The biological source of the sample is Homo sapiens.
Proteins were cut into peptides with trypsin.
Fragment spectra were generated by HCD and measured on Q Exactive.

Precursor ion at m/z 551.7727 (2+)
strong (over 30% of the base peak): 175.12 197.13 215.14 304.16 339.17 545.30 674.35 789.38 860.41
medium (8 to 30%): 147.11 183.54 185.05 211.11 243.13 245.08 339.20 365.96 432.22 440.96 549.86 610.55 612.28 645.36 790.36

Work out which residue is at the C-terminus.
Residue: arginine (R).

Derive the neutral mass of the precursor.
Result 1101.531 Da; calc: (m/z − 1.00728) × 2.

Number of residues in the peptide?
It contains 9 residues.

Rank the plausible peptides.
{"ELADELQER": 0.99}

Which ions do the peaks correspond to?
175.12 is y1; 304.16 is y2; 432.22 is y3; 545.30 is y4; 674.35 is y5; 789.38 is y6; 860.41 is y7; 243.13 is b2; 215.14 is a2; 245.08 is internal DE

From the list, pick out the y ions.
y1, y2, y3, y4, y5, y6 and y7.

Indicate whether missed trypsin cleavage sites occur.
Count: 0.

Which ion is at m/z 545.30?
For m/z 545.30, the assignment is y4: the last 4 residues (LQER), charge 1+.